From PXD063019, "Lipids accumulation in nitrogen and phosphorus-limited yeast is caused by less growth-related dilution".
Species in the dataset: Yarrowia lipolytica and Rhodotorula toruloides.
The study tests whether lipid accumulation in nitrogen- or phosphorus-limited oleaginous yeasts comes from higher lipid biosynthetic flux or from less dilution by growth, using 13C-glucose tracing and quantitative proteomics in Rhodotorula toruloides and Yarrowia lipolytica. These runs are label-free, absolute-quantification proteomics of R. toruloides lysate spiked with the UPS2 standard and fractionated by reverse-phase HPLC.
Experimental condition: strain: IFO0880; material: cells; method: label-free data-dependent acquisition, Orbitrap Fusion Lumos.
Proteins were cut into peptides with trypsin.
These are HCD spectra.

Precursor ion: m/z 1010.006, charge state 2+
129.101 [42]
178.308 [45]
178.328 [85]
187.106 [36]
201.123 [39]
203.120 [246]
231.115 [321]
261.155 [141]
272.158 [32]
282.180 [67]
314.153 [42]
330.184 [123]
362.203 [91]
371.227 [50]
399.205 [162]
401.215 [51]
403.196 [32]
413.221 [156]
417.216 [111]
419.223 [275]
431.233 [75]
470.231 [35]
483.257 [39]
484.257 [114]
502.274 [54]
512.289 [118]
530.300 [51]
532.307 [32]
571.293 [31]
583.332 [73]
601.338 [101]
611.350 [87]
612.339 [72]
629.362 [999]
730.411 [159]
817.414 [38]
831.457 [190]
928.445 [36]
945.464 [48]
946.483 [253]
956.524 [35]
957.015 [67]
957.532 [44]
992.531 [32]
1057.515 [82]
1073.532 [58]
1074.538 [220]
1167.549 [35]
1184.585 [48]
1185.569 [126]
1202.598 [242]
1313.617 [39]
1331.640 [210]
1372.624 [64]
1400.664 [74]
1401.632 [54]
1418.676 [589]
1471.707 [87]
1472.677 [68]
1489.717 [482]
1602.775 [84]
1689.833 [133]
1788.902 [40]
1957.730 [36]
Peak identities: 129.101 y1-H2O, 187.106 int(VS), 201.123 int(SL), 203.120 a2, 231.115 b2, 261.155 y2, 272.158 int(SLA), 330.184 b3, 362.203 y3, 371.227 int(VSLA), 399.205 b4-H2O, 401.215 y4-H2O, 417.216 b4, 419.223 y4, 483.257 int(PLGTN), 512.289 b5-H2O, 530.300 b5, 532.307 y5, 583.332 b6-H2O, 601.338 b6, 611.350 y6-H2O, 612.339 y6-NH3, 629.362 y6, 730.411 y7, 817.414 b8, 831.457 y8, 928.445 b9-NH3, 945.464 b9, 946.483 y9, 1057.515 y10-NH3, 1073.532 b10, 1074.538 y10, 1184.585 y11-H2O, 1185.569 y11-NH3, 1202.598 y11, 1313.617 y12-H2O, 1331.640 y12, 1372.624 b13-H2O, 1400.664 y13-H2O, 1401.632 y13-NH3, 1418.676 y13, 1471.707 y14-H2O, 1472.677 y14-NH3, 1489.717 y14, 1602.775 y15, 1689.833 y16, 1788.902 y17
Possible sequences: {"MVVSLASEQQDTTPLGTNK": "near certain"}
Modifications: none; Matched intensity: 87%; Protein match: Probable RNA-binding protein 18 (FGENESH: predicted gene_10.147, A0A0K3CIG8); Species: Rhodotorula toruloides; Observed mass: 2017.997 Da